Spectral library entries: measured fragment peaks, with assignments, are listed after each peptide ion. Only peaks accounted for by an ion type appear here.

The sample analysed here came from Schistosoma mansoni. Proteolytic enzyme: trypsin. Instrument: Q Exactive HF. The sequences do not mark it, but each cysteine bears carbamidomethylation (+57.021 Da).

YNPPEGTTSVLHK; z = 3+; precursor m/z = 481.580
102.055 5 E immonium
110.071 40 H immonium
129.102 11 y1-H2O+
130.086 9 y1-NH3+
136.075 100 Y immonium
147.113 12 y1+
195.113 2 int PP
199.107 9 int PE-CO
227.102 7 int PE
250.119 6 a2+
251.150 9 int LH
261.086 22 b2-NH3+
266.160 17 y2-H2O+
278.113 17 b2+
284.171 22 y2+
324.155 7 int PPE
381.177 3 int PPEG
397.254 11 y3+
437.251 3 int SVLH
496.324 6 y4+
574.311 3 y11-H2O++
583.356 14 y5+
684.406 7 y6+
824.463 3 y8-H2O+
842.471 27 y8+
953.503 3 y9-H2O+
971.513 21 y9+
1050.553 3 y10-H2O+
1068.568 24 y10+
1165.619 12 y11+
Probability: 99%

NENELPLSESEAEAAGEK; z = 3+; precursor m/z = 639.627
147.112 21 y1+
183.149 23 int LP-CO
187.071 8 int GE
189.087 23 int SE-CO
199.071 21 int SE-H2O
200.102 5 int AAG
201.086 13 int EA
201.123 6 int LS
211.144 15 int LP
216.097 17 a2+
217.081 30 int SE
226.081 20 b2-H2O+
244.092 33 b2+
258.144 8 y2-H2O+
272.123 9 int AEA
280.165 20 int PLS-H2O
298.175 9 int PLS
333.176 34 y3+
339.166 14 int NEL-H2O
341.109 8 b3-NH3+
357.175 30 int NEL
358.134 9 b3+
404.213 35 y4+
470.150 6 b4-NH3+
475.248 57 y5+
487.177 53 b4+
572.266 8 a5+
583.235 9 b5-NH3+
600.262 36 b5+
604.292 41 y6+
675.327 100 y7+
697.316 24 b6+
804.371 29 y8+
891.401 65 y9+
1020.444 18 y10+
1107.477 36 y11+
1202.552 7 y12-H2O+
1220.557 7 y12+
Probability: 99%

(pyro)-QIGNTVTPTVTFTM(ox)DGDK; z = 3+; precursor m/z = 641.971
147.112 22 y1+
197.128 56 a2+
225.123 19 b2+
282.143 10 b3+
302.171 11 int TVT
319.161 17 y3+
399.224 16 int TVTP
479.224 56 b5-H2O+
497.236 56 b5+
517.225 18 y5-CH4SO+
578.291 12 b6-H2O+
581.220 23 y5+
618.273 30 y6-CH4SO+
664.261 14 y6-H2O+
679.341 25 b7-H2O+
680.323 23 b7-NH3+
682.271 100 y6+
829.335 35 y7+
866.387 65 y8-CH4SO+
930.386 78 y8+
1227.547 16 y11+
Probability: 99%

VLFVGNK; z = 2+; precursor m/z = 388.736
72.081 100 V immonium
84.081 14 K-NH3 immonium
86.097 99 L/I immonium
87.055 3 N immonium
120.081 37 F immonium
129.102 28 y1-H2O+
130.086 4 y1-NH3+
147.112 18 y1+
185.165 83 a2+
213.159 30 b2+
219.149 16 int FV-CO
247.143 9 int FV
261.157 11 y2+
318.176 41 y3+
417.244 23 y4+
418.206 3 int FVGN
564.313 53 y5+
677.395 5 y6+
Probability: 99%

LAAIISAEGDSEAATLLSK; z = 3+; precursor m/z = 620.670
129.102 34 y1-H2O+
130.086 7 y1-NH3+
147.112 24 y1+
157.133 45 a2+
159.076 9 int SA
173.128 8 int IS-CO
185.128 74 b2+
197.129 9 int TL-H2O
199.071 15 int SE-H2O
199.181 8 int II-CO
201.123 11 int IS
215.138 14 int TL
217.081 14 int SE
227.174 12 int II
234.144 35 y2+
244.129 8 int AAT
256.165 71 b3+
288.118 11 int SAE
341.254 38 a4+
347.228 34 y3+
369.248 57 b4+
460.313 7 y4+
561.359 34 y5+
632.396 54 y6+
703.433 100 y7+
814.464 14 y8-H2O+
919.505 13 y9+
1073.545 15 y11-H2O+
1091.564 21 y11+
Probability: 99%